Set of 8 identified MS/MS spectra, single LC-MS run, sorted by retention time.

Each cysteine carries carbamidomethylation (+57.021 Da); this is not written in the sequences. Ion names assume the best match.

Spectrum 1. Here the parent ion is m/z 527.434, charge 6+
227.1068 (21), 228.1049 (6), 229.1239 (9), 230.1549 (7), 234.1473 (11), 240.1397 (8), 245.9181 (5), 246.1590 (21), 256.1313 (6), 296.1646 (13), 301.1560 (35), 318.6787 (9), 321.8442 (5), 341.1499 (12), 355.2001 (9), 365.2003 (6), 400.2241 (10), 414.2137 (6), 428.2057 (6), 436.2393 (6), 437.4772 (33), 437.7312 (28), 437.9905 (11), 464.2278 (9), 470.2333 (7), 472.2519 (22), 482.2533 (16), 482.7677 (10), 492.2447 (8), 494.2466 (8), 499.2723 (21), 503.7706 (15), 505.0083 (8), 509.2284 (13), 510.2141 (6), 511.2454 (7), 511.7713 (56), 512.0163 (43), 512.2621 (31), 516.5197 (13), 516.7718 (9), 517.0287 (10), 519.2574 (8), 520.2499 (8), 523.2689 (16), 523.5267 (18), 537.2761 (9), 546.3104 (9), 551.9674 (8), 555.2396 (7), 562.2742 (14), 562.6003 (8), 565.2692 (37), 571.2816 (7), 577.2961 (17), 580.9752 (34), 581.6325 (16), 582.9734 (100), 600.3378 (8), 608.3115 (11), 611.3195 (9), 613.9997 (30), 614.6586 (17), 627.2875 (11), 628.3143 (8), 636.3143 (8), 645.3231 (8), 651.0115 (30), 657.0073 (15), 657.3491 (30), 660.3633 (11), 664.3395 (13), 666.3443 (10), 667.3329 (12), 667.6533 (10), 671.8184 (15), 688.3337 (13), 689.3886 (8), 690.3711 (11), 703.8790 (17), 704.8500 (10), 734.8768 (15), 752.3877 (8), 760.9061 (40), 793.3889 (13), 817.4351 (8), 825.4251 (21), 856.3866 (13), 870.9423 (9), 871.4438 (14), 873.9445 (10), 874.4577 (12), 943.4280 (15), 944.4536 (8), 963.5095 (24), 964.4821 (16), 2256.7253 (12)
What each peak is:
246.16,y2
472.25,y4
600.34,y5
365.20,y6^2+
963.51,y8
482.25,y8^2+
321.84,y8^3+
546.31,y9^2+
660.36,y11^2+
703.88,y12^2+
760.91,y13^2+
825.43,y14^2+
873.94,y15^2+
582.97,y15^3+
301.16,b3
400.22,b4
671.82,b13^2+
752.39,y13-NH3^2+
470.23,b5-NH3
667.33,b7-H2O
520.25,b10-NH3^2+
341.15,internal PEN
355.20,internal EKP
Best match: SNVVSPTKNEDNGAPENSVEKPHEKPEAR [99%]

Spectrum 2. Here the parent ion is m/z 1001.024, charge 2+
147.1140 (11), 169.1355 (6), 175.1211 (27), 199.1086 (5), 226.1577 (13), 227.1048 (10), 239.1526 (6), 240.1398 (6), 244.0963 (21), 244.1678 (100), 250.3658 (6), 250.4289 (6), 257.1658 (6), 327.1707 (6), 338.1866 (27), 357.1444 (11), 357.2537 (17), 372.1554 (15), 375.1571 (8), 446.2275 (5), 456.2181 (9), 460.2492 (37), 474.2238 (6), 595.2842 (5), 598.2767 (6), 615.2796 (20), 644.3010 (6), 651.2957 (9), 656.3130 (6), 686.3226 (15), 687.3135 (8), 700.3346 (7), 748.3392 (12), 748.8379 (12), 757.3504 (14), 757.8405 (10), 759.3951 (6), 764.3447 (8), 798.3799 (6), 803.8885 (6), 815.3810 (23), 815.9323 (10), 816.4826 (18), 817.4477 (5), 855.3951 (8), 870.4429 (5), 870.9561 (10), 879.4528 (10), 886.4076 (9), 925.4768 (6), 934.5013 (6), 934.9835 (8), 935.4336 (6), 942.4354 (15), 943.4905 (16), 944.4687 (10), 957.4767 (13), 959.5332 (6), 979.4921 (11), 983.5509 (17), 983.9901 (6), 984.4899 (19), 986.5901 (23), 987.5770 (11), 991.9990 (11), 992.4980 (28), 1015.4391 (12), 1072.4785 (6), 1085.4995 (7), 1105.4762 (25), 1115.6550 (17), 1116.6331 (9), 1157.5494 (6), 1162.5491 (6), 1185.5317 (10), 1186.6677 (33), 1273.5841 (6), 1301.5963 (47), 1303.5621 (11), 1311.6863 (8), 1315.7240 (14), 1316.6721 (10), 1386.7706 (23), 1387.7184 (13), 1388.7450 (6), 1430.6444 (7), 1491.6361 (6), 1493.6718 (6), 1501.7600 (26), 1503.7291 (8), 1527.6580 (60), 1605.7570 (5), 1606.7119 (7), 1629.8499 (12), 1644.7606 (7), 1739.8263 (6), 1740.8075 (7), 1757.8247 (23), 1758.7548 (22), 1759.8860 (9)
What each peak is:
147.11,y1
244.17,y2
357.25,y3
816.48,y8
986.59,y10
1186.67,y12
1315.72,y13
1386.77,y14
1501.76,y15
1629.85,y16
879.45,y17^2+
943.49,y18^2+
244.10,b2
372.16,b3
615.28,b5
686.32,b6
886.41,b8
1015.44,b9
1185.53,b11
1430.64,b14
1644.76,b16
1757.82,b17
226.16,y2-H2O
870.96,y17-NH3^2+
934.50,y18-H2O^2+
934.98,y18-NH3^2+
757.35,b15-H2O^2+
757.84,b15-NH3^2+
1739.83,b17-H2O
1740.81,b17-NH3
870.44,b17-H2O^2+
1157.55,a11
992.00,precursor-H2O^2+
992.50,precursor-NH3^2+
Best match: DQQKDAEAEGLSGTTLLPK [99%]

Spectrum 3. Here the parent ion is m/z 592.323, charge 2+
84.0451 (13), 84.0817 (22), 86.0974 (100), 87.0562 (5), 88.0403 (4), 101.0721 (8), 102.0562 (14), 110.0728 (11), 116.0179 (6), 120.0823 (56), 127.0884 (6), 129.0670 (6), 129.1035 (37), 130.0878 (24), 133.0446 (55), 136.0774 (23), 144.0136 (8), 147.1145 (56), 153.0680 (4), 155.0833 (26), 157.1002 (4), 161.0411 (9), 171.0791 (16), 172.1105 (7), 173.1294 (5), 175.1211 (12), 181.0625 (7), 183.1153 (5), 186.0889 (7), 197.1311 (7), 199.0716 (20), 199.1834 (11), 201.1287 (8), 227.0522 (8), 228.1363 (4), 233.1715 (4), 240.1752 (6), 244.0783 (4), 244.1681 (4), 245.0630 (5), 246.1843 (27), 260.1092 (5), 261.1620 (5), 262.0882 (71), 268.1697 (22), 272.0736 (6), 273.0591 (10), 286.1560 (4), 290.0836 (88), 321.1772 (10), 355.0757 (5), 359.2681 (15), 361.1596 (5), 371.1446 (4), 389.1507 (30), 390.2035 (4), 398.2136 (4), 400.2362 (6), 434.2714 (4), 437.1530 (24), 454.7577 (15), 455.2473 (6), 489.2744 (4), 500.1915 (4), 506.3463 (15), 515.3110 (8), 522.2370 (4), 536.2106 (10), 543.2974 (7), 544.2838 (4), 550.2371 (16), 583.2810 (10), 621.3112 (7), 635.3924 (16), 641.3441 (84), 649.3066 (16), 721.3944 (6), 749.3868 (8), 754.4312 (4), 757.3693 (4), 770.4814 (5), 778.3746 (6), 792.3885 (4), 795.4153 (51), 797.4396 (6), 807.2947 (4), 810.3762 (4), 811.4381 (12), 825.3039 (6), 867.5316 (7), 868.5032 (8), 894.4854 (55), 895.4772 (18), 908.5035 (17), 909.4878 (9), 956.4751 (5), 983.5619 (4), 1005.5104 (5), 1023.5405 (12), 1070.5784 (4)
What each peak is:
175.12,y1
400.24,y4
544.28,y6
641.34,y7
321.18,y7^2+
754.43,y8
811.44,y9
908.50,y10
454.76,y10^2+
129.07,b2
543.30,b6
286.16,y3-NH3
101.07,a2
268.17,internal PGL
86.10,imm(L/I)
120.08,imm(F)
Best match: AGFPGLPGSPGAR [99%]

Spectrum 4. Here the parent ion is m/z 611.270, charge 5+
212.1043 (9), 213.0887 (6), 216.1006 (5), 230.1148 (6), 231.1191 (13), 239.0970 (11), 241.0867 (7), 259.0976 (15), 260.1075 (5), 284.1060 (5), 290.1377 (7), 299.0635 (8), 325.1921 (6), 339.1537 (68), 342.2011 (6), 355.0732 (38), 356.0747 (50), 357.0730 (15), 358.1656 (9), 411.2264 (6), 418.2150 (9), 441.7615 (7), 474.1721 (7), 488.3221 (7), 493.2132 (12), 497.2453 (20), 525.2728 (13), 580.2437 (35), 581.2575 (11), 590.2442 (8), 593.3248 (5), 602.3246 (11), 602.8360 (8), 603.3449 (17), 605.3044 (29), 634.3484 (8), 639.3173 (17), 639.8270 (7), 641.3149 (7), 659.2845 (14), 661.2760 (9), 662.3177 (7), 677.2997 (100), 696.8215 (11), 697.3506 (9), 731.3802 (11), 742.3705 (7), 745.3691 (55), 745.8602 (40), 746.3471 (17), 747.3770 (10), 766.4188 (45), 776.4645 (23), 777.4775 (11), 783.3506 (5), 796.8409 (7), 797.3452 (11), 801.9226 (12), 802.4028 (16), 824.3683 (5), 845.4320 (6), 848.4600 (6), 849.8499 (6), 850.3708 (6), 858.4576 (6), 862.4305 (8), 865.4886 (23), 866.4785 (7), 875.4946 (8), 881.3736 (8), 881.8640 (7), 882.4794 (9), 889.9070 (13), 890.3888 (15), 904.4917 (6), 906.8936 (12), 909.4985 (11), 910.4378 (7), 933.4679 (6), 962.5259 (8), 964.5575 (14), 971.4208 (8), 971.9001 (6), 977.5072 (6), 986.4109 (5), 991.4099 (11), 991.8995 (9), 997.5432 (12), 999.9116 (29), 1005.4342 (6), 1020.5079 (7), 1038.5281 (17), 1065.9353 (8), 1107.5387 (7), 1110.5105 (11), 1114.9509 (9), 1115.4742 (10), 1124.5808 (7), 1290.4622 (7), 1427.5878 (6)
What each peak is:
493.21,y4
580.24,y5
677.30,y6
339.15,y6^2+
824.37,y7
231.12,b2
802.40,b7
659.28,y6-H2O
474.17,internal PSCE
Best match: VMWNTAVHSEFMHDHADYGFPSCEGK [90%]

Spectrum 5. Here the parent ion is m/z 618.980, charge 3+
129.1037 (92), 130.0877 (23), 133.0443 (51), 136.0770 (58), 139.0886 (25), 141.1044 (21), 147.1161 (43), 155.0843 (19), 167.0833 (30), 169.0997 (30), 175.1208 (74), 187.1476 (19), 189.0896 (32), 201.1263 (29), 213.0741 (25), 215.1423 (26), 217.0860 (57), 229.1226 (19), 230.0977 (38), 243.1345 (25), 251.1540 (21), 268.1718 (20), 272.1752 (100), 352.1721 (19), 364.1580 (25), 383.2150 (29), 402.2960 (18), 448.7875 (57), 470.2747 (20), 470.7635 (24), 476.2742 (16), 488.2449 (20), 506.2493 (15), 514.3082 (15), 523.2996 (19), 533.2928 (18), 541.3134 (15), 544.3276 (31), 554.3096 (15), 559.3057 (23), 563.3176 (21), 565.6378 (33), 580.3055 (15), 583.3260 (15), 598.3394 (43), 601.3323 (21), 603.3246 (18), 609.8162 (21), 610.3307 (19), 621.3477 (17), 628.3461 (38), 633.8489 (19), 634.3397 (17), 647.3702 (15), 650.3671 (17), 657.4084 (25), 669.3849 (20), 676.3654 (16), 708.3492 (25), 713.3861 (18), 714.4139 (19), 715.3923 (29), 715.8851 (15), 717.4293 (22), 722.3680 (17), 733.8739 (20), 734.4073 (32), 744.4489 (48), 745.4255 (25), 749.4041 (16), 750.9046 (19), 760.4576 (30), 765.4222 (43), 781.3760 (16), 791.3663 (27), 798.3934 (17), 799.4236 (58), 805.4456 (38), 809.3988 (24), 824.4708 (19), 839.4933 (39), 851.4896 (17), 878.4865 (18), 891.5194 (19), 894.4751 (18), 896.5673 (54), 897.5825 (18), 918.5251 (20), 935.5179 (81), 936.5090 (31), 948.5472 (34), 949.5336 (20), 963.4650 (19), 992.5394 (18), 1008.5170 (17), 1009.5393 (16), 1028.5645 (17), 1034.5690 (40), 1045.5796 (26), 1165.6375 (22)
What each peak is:
175.12,y1
272.18,y2
514.31,y4
628.35,y5
765.42,y6
383.22,y6^2+
878.49,y7
935.52,y8
1034.57,y9
1165.64,y10
583.33,y10^2+
633.85,y11^2+
750.90,y13^2+
799.42,y14^2+
565.64,y15^3+
610.33,y5-H2O
133.04,a1
230.10,a2
136.08,imm(Y)
Best match: CPPAYTMVGLHNLEPR [99%]

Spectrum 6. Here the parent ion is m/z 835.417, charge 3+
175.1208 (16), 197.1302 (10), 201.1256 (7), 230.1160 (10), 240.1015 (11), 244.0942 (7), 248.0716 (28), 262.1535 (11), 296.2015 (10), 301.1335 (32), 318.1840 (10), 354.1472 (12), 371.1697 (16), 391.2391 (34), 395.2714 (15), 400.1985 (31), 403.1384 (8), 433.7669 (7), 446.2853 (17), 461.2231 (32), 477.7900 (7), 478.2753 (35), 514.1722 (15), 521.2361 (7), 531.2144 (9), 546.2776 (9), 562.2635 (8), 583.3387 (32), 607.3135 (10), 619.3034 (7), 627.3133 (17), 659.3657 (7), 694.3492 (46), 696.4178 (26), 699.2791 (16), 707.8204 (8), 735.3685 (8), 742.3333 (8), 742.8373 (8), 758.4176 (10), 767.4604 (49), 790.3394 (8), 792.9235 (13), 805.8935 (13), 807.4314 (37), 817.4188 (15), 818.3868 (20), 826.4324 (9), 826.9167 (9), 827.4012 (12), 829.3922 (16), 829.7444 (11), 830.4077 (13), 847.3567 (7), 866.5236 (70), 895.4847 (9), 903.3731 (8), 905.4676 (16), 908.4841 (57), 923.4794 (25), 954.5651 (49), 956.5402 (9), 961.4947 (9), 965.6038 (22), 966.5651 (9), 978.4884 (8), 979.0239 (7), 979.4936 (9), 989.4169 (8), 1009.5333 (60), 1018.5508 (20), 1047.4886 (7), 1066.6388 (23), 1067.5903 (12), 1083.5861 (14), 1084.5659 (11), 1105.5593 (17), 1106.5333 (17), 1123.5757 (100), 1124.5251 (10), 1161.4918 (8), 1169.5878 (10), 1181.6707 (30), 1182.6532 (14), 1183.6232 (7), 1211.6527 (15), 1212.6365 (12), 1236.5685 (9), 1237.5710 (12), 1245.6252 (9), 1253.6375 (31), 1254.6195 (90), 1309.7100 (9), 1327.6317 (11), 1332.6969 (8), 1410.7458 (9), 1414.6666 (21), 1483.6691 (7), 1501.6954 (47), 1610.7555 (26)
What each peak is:
175.12,y1
262.15,y2
583.34,y5
696.42,y6
767.46,y7
866.52,y8
433.77,y8^2+
965.60,y9
1066.64,y10
1181.67,y11
1309.71,y12
1410.75,y13
792.92,y15^2+
923.48,y18^2+
1124.53,y21^2+
371.17,b3
978.49,y19-H2O^2+
240.10,b2-NH3
354.15,b3-NH3
514.17,b4-NH3
829.39,precursor-H2O^3+
403.14,internal QNC
Best match: QQNCQGGFSSTQDTVVALHALSR [99%]
Likely also present: GISCMNTTLSESPFK, 2+, precursor 836.40. Ions: y3 391.24, y5 607.31, y7 807.43, y10 1123.58

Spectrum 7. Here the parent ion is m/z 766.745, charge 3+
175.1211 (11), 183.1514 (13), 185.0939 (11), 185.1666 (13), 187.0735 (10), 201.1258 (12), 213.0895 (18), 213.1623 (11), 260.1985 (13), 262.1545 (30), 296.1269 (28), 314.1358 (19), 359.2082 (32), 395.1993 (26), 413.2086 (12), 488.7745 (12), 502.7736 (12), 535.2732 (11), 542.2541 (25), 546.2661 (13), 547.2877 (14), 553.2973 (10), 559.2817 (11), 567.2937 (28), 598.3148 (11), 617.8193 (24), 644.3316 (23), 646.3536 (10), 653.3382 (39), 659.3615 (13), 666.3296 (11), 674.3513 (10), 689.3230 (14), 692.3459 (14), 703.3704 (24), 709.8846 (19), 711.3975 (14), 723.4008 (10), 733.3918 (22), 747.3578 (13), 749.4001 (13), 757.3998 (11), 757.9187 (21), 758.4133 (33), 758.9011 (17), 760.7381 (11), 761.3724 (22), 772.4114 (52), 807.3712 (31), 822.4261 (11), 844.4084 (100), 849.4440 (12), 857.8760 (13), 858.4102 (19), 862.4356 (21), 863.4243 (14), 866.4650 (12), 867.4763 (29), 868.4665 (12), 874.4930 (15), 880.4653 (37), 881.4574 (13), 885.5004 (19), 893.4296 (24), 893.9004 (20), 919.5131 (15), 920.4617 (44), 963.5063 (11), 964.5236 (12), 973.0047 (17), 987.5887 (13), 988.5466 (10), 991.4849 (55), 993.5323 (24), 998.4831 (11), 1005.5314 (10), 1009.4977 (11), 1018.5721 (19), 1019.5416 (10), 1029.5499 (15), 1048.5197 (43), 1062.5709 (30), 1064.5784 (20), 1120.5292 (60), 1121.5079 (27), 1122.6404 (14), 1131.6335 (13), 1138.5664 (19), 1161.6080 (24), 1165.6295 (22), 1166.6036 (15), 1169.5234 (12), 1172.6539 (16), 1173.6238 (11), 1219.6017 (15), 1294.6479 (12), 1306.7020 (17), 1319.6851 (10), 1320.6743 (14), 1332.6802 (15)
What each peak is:
175.12,y1
262.15,y2
547.29,y5
646.35,y6
733.39,y7
880.47,y8
993.53,y9
1064.58,y10
1165.63,y11
1294.65,y12
867.48,b9
502.77,b10^2+
567.29,b11^2+
617.82,b12^2+
653.34,b13^2+
709.88,b14^2+
862.44,y8-H2O
863.42,y8-NH3
1005.53,y19-H2O^2+
644.33,b13-H2O^2+
760.74,precursor-H2O^3+
Best match: GRGPELLGSHETALFSVAVDSR [99%]
Likely also present: DPTVEFPPDLCSR, 2+, precursor 766.87. Ions: b2 213.09, b3 314.14, b4 413.21, y4 535.27, b5 542.25, b6 689.32, y6 747.36, y7 844.41

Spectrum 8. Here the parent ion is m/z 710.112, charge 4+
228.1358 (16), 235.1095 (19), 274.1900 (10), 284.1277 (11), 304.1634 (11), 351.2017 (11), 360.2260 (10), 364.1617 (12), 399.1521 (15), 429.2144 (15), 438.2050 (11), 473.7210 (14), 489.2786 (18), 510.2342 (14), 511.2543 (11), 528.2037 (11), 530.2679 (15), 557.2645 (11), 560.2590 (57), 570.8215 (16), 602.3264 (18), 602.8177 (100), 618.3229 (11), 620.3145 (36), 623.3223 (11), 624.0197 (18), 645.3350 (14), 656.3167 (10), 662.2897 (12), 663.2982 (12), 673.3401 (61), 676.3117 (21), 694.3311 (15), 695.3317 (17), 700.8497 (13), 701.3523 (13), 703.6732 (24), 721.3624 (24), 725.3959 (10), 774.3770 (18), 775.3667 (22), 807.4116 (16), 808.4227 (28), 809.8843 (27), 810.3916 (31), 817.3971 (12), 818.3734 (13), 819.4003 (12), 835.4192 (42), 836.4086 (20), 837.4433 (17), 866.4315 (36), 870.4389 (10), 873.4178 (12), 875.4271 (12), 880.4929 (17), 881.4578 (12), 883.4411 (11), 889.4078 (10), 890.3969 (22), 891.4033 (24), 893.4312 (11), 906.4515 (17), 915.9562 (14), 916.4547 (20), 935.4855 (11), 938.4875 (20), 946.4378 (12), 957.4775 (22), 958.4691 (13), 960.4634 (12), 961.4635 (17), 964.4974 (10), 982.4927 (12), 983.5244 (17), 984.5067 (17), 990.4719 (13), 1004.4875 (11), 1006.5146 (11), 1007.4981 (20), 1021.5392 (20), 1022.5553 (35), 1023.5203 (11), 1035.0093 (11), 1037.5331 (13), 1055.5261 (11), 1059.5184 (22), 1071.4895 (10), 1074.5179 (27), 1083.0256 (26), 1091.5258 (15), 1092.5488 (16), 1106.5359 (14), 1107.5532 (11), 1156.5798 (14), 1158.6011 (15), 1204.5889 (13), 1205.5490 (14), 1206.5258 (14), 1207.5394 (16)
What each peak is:
360.23,y3
489.28,y4
620.31,y5
721.36,y6
835.42,y7
906.45,y8
1007.50,y9
1106.54,y10
1083.03,y20^2+
429.21,b4
560.26,b5
673.34,b6
1071.49,b10
774.38,b14^2+
809.88,b15^2+
866.43,b16^2+
915.96,b17^2+
817.40,y7-H2O
818.37,y7-NH3
889.41,y8-NH3
990.47,y9-NH3
1074.52,y20-NH3^2+
284.13,b3-NH3
656.32,b6-NH3
810.39,b8-NH3
957.48,b18-H2O^2+
399.15,internal PGED
916.45,b17^2+ 13C
Best match: KDGQMLPGEDEPLHALVTANTMENVK [90%]
Likely also present: HAVSDPSILDSLDLNEDER, 3+, precursor 709.02. Ions: y2 304.16, b5 510.23, y6 775.37, b8 807.41, y7 890.40, y10 1205.55

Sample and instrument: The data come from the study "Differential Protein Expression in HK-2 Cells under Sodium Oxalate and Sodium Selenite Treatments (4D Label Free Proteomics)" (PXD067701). The sample was taken from Homo sapiens. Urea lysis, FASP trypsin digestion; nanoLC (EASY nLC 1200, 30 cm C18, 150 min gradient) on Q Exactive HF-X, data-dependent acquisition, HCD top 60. Experimental condition: strain: HK-2; material: cells. Proteins were proteolysed with trypsin. Peptide fragmentation: HCD.